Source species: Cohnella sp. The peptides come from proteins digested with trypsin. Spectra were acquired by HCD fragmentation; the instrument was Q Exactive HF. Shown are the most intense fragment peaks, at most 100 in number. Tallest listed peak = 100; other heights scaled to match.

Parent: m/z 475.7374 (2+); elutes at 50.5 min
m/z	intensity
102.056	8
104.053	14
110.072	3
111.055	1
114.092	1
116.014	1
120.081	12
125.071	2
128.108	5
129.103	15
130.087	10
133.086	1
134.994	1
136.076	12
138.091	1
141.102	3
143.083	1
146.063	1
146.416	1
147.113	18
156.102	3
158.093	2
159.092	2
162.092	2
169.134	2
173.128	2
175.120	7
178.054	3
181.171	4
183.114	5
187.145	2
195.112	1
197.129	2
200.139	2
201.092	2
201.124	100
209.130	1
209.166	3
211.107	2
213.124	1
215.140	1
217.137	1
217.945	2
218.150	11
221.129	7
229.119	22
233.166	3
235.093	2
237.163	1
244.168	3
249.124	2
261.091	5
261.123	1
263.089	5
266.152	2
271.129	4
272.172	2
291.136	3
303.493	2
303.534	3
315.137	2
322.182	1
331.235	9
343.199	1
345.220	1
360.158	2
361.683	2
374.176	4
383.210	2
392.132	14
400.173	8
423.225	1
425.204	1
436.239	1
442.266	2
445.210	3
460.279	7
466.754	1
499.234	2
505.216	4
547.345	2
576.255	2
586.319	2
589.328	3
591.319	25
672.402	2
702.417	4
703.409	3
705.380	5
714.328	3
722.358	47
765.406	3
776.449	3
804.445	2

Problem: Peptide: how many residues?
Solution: 8 residues.

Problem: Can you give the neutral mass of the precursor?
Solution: 949.460 Da, where the mass equals 2 times (m/z − 1.00728).

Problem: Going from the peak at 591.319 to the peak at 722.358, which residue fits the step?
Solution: For a gap of 131.039, the match is methionine (M), with residue mass 131.040.

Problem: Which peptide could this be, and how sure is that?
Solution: DLMMEIAK (confidence 99%)

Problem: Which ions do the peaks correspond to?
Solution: y1 at 147.113 | y2 at 218.150 | y3 at 331.235 | y4 at 460.279 | y5 at 591.319 | y6 at 722.358 | y6^2 at 361.683 | b2 at 229.119 | b3 at 360.158 | y1-H2O at 129.103 | y1-NH3 at 130.087 | y2-H2O at 200.139 | y4-H2O at 442.266 | b2-H2O at 211.107 | a2 at 201.124 | int. MM-CO at 235.093 | int. ME at 261.091 | int. MM at 263.089 | int. MEI at 374.176 | int. MME at 392.132 | int. MEIA at 445.210 | int. LMME at 505.216 | Imm-E at 102.056 | Imm-M at 104.053